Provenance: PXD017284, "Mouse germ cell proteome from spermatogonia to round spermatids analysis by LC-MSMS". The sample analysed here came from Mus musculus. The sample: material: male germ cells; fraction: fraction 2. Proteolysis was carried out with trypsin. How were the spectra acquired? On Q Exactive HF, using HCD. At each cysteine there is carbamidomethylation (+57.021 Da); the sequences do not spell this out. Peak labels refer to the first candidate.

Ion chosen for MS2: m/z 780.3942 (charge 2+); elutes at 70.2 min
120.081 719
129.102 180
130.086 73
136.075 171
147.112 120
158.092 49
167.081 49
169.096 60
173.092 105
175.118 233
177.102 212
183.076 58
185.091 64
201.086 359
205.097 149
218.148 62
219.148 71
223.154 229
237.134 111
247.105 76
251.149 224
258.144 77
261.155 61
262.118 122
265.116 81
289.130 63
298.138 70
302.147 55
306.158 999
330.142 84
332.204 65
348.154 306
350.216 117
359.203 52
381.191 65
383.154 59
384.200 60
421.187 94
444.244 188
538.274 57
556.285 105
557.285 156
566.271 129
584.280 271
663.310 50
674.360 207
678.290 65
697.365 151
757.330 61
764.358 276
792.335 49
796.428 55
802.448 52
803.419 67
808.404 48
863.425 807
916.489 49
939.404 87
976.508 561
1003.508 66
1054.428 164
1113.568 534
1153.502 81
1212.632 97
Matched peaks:
- y1 +R, 175.118
- y2 +M, 306.158
- y3 +D, 421.187
- y5 +LE, 663.310
- y6 +T, 764.358
- y7 +V, 863.425
- y8 +I, 976.508
- y9 +H, 1113.568
- y9²⁺, 557.285
- y10 +V, 1212.632
- b2 +EA, 201.086
- b3 +F, 348.154
- b5 +VH, 584.280
- b6 +I, 697.365
- b7 +V, 796.428
- y1-NH3, 158.092
- y2-NH3, 289.130
- b2-H2O, 183.076
- b3-H2O, 330.142
- b5-H2O, 566.271
- a2, 173.092
- a5, 556.285
- int. HI-CO, 223.154
- int. VH, 237.134
- int. HI, 251.149
- int. VHI, 350.216
- int. FVH, 384.200
- immonium F, 120.081
Leading candidate: EAFVHIVTLEDMR
Confidence in the match: 99%
Formula: C69H110N18O21S | Error: -4.8 ppm | Intensity explained: 68% | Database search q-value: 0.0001 | Measured neutral mass: 1558.774 Da | Residues the ladder does not order: E1-A2, L9-E10
Probably co-isolated: GFGFVDFNSEEDAK, 2+, precursor 781.34. Ions: y1 147.112, b2 205.097, y2 218.148, b3 262.118, y6 678.290, y7 792.335, y8 939.404, y9 1054.428, y10 1153.502